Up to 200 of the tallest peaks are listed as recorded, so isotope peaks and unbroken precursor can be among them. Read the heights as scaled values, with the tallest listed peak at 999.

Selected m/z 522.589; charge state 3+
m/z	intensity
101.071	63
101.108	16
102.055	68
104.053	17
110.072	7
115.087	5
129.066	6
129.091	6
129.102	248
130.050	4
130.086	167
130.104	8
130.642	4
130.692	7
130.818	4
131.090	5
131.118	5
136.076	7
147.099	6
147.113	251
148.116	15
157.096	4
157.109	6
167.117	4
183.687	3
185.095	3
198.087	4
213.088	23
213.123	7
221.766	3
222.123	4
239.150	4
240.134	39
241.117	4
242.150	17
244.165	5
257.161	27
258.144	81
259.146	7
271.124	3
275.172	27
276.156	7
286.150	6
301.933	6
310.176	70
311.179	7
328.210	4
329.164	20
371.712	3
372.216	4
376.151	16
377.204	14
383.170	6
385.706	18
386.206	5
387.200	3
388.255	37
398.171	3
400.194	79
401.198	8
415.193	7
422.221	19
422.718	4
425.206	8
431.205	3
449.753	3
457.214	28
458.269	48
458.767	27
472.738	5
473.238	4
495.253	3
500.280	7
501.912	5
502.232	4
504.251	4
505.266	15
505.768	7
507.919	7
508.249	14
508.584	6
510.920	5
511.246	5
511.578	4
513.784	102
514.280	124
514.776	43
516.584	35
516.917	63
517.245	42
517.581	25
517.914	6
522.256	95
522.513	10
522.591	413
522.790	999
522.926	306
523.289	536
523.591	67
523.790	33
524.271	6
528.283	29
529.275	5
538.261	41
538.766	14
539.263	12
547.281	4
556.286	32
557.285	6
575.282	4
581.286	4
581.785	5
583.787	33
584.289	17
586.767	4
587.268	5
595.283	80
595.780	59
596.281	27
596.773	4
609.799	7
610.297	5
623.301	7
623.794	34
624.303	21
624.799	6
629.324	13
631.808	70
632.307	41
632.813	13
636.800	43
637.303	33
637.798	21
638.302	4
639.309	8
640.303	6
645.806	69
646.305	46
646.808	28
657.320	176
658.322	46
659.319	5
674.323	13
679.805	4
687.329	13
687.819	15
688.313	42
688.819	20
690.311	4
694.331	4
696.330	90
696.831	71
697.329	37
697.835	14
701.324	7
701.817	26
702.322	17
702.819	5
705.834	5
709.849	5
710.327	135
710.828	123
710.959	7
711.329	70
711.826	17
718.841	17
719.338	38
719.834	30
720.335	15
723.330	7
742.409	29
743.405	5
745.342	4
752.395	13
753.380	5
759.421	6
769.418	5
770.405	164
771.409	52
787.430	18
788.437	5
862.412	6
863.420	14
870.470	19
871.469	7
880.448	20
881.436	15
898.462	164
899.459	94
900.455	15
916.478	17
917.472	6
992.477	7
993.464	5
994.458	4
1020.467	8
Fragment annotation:
147.113	y1
276.156	y2
377.204	y3
723.330	y6
583.787	y10(2+)
400.194	b4
457.214	b5
556.286	b6
687.329	b7
422.221	b8(2+)
472.738	b9(2+)
538.261	b10(2+)
595.283	b11(2+)
645.806	b12(2+)
710.327	b13(2+)
129.102	y1-18
130.086	y1-17
258.144	y2-18
473.238	y4-18
862.412	y7-17
696.330	y13-18(2+)
383.170	b4-17
586.767	b11-17(2+)
636.800	b12-18(2+)
701.324	b13-18(2+)
701.817	b13-17(2+)
516.584	p-18(3+)
516.917	p-17(3+)
522.591	p(3+)
101.108	K immonium
102.055	E immonium
104.053	M immonium
130.104	y1-18+i
148.116	y1+i
259.146	y2-18+i
401.198	b4+i
522.926	p(3+)+i
538.766	b10(2+)+i
539.263	b10(2+)+2i
557.285	b6+i
584.289	y10(2+)+i
587.268	b11-17(2+)+i
595.780	b11(2+)+i
596.281	b11(2+)+2i
637.303	b12-18(2+)+i
646.305	b12(2+)+i
646.808	b12(2+)+2i
696.831	y13-18(2+)+i
697.329	y13-18(2+)+2i
697.835	y13-18(2+)+3i
702.322	b13-17(2+)+i
702.819	b13-17(2+)+2i
710.828	b13(2+)+i
711.329	b13(2+)+2i
711.826	b13(2+)+3i
Likeliest peptide: RGADGVMRTMNTEK
Estimated probability: 99%
Modifications: none; Molecular formula: C61H108N22O22S2; Bond coverage: 10 of 13; Protein match: Phosphatidylinositol-binding clathrin assembly protein (Picalm, Q7M6Y3); Residues: 150-163; Organism: Mus musculus; Neutral mass: 1564.745 Da; Residues whose order the peaks leave open: R1-D4

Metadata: This sample is of Mus musculus origin. The sample: strain: C57BL/10J; extract: SDS lysate, MED FASP LysC and trypsin digest. The peptides result from digestion with trypsin. For these measurements the instrument was Q Exactive HF and fragmentation was done by HCD.